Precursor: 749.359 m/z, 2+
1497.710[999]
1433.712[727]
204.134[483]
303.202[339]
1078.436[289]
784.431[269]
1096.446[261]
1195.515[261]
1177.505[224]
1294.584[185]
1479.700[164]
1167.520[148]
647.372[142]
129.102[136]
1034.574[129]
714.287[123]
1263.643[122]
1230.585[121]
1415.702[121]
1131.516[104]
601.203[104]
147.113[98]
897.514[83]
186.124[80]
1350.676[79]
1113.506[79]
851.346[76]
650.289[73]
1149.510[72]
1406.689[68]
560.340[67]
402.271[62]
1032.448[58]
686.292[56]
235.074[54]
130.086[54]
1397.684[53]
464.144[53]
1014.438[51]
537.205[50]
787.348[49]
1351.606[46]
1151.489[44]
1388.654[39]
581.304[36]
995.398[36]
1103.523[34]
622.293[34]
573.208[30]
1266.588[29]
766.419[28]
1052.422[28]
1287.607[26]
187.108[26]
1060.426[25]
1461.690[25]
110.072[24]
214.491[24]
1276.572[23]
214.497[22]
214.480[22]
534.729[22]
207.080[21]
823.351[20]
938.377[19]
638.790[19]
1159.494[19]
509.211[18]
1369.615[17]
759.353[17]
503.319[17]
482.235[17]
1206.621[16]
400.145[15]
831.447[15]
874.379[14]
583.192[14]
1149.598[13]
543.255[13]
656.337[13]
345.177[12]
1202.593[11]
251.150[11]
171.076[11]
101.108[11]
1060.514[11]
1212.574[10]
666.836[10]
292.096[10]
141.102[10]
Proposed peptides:
  M[+15.9949]SGGDHIHSGTVVGK (confidence 0.99)
Mods: oxidation on M1; Molecular formula: C61H100N20O22S; Bonds covered: 14 of 14; Observed mass: 1496.703 Da; Order not shown by the fragments: none
Peak annotations: y1 at 147.113; y2 at 204.134; y3 at 303.202; y4 at 402.271; y5 at 503.319; y6 at 560.340; y7 at 647.372; y8 at 784.431; y9 at 897.514; y10 at 1034.574; y11 at 1149.598; y12 at 1206.621; y13 at 1263.643; y14 at 1350.676; b2 at 235.074; b3 at 292.096; b5 at 464.144; b6 at 601.203; b7 at 714.287; b8 at 851.346; b9 at 938.377; b10 at 995.398; b11 at 1096.446; b12 at 1195.515; b13 at 1294.584; b14 at 1351.606; y1-H2O at 129.102; y1-NH3 at 130.086; y2-H2O at 186.124; y2-NH3 at 187.108; y8-H2O at 766.419; y14-H2O²⁺ at 666.836; b2-CH4SO at 171.076; b5-CH4SO at 400.145; b6-CH4SO at 537.205; b6-H2O at 583.192; b7-CH4SO at 650.289; b8-CH4SO at 787.348; b9-CH4SO at 874.379; b11-CH4SO at 1032.448; b11-H2O at 1078.436; b12-CH4SO at 1131.516; b12-H2O at 1177.505; b13-CH4SO at 1230.585; b13-H2O at 1276.572; b13-H2O²⁺ at 638.790; b14-CH4SO at 1287.607; a2 at 207.080; a6 at 573.208; a7 at 686.292; a8 at 823.351; a12 at 1167.520; a13 at 1266.588; parent at 1497.710; int. HI at 251.150; int. SGTV at 345.177; imm(K) at 101.108; imm(H) at 110.072

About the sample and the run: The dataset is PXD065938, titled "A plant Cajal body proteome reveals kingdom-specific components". organism=Nicotiana benthamiana. Sample conditions: material: leaf; extract: streptavidin-enriched biotinylated proteins; treatment: biotin labelling; method: Q Exactive HF, top7; pooled peak list. Digestion was done with trypsin. The software merged each recognised isotope cluster into one peak at charge 1.